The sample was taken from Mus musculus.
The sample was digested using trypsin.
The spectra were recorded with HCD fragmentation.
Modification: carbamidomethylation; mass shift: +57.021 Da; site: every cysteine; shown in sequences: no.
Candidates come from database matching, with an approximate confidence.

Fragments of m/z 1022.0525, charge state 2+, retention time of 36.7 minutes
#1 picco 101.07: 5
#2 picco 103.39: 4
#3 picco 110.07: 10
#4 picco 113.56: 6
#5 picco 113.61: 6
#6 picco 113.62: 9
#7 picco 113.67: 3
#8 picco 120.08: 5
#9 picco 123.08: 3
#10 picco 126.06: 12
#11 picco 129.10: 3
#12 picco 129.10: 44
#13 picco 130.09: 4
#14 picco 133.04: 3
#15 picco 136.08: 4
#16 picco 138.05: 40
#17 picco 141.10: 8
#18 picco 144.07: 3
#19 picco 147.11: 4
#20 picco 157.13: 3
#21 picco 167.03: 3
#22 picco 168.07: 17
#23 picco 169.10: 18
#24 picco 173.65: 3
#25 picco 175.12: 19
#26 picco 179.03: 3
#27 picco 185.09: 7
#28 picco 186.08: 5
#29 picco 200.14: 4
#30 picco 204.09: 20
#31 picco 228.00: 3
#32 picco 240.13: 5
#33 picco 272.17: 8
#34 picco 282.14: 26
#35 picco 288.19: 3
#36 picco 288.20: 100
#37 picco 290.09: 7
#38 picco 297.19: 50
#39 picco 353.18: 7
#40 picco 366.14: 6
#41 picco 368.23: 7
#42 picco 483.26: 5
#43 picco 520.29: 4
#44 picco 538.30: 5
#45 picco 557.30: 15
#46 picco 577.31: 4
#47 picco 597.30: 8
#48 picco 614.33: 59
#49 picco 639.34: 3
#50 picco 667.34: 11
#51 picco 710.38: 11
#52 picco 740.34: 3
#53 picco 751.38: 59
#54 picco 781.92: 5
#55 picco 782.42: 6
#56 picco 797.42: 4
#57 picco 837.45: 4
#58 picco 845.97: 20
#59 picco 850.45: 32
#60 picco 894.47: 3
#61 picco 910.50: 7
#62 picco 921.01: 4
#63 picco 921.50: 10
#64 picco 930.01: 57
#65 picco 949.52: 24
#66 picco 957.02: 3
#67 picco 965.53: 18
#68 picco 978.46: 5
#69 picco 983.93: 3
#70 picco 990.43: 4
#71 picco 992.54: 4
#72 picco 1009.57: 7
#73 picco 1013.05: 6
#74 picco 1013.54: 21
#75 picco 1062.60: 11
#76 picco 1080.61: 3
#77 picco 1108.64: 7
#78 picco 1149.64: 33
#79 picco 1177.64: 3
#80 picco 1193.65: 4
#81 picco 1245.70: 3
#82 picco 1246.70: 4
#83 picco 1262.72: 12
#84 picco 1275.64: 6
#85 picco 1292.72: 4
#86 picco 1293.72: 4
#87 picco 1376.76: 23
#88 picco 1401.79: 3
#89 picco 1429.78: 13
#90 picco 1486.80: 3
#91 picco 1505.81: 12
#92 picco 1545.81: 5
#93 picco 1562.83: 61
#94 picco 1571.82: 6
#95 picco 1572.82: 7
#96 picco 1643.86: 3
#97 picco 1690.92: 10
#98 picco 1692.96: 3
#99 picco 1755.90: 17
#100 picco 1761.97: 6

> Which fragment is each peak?
110.07 -> imm(H), 141.10 -> internal-AP-28, 169.10 -> internal-AP, 175.12 -> y1, 185.09 -> b2, 200.14 -> internal-AK, 240.13 -> internal-APA, 282.14 -> b3, 288.20 -> y2, 297.19 -> internal-PAK, 353.18 -> b4, 368.23 -> internal-APAK, 483.26 -> internal-PAKGE, 520.29 -> b6-18, 538.30 -> b6, 557.30 -> y5, 597.30 -> y6-17, 614.33 -> y6, 639.34 -> a7, 667.34 -> b7, 751.38 -> y7, 781.92 -> y15(2+), 782.42 -> y15(2+) 13C, 837.45 -> y16-17(2+), 845.97 -> y16(2+), 850.45 -> y8, 894.47 -> b9, 921.01 -> y18-18(2+), 921.50 -> y18-17(2+), 930.01 -> y18(2+), 949.52 -> y9, 957.02 -> y19-17(2+), 965.53 -> y19(2+), 1013.05 -> parent-18(2+), 1013.54 -> parent-17(2+), 1062.60 -> y10, 1149.64 -> y11, 1193.65 -> b12, 1245.70 -> y12-17, 1246.70 -> y12-17 13C, 1262.72 -> y12, 1292.72 -> b13, 1293.72 -> b13 13C, 1376.76 -> y13, 1401.79 -> a14, 1429.78 -> b14, 1486.80 -> b15, 1505.81 -> y14, 1545.81 -> y15-17, 1562.83 -> y15, 1690.92 -> y16, 1755.90 -> b18, 1761.97 -> y17

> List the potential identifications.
{"[+42.0106]-AAPAKGENLSLVVHGPGDIR": "99%"}

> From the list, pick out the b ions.
b2, b3, b4, b6, b7, b9, b12, b13, b14, b15 and b18.